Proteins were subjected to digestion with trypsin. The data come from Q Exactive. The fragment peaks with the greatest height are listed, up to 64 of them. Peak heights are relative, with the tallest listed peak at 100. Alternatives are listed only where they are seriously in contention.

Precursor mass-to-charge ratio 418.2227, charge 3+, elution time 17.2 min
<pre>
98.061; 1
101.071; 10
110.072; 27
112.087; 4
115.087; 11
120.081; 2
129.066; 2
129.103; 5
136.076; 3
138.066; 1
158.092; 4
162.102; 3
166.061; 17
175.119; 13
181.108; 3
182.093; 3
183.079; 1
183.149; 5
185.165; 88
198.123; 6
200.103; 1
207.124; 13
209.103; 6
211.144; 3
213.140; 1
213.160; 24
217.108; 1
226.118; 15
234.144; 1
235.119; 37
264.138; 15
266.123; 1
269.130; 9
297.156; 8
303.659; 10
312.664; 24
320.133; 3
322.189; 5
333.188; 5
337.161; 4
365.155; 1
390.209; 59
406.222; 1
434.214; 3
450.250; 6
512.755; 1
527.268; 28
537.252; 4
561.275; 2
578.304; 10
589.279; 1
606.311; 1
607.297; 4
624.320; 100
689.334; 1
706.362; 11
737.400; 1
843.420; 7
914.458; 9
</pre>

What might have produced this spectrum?
#1 LPQAHQQQFR (confidence 0.99)

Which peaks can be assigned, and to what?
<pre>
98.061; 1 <unassigned>
101.071; 10 <Q immonium>
110.072; 27 <H immonium>
112.087; 4 <R-NH3 immonium>
115.087; 11 <unassigned>
120.081; 2 <F immonium>
129.066; 2 <unassigned>
129.103; 5 <unassigned>
136.076; 3 <unassigned>
138.066; 1 <unassigned>
158.092; 4 <y1-NH3>
162.102; 3 <unassigned>
166.061; 17 <unassigned>
175.119; 13 <y1>
181.108; 3 <unassigned>
182.093; 3 <unassigned>
183.079; 1 <unassigned>
183.149; 5 <a2>
185.165; 88 <unassigned>
198.123; 6 <unassigned>
200.103; 1 <unassigned>
207.124; 13 <unassigned>
209.103; 6 <unassigned>
211.144; 3 <b2>
213.140; 1 <unassigned>
213.160; 24 <unassigned>
217.108; 1 <unassigned>
226.118; 15 <unassigned>
234.144; 1 <unassigned>
235.119; 37 <unassigned>
264.138; 15 <unassigned>
266.123; 1 <unassigned>
269.130; 9 <unassigned>
297.156; 8 <unassigned>
303.659; 10 <unassigned>
312.664; 24 <unassigned>
320.133; 3 <unassigned>
322.189; 5 <y2>
333.188; 5 <unassigned>
337.161; 4 <unassigned>
365.155; 1 <unassigned>
390.209; 59 <unassigned>
406.222; 1 <unassigned>
434.214; 3 <unassigned>
450.250; 6 <y3>
512.755; 1 <unassigned>
527.268; 28 <unassigned>
537.252; 4 <unassigned>
561.275; 2 <y4-NH3>
578.304; 10 <y4>
589.279; 1 <unassigned>
606.311; 1 <unassigned>
607.297; 4 <unassigned>
624.320; 100 <unassigned>
689.334; 1 <y5-NH3>
706.362; 11 <y5>
737.400; 1 <unassigned>
843.420; 7 <y6>
914.458; 9 <y7>
</pre>

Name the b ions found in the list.
b2.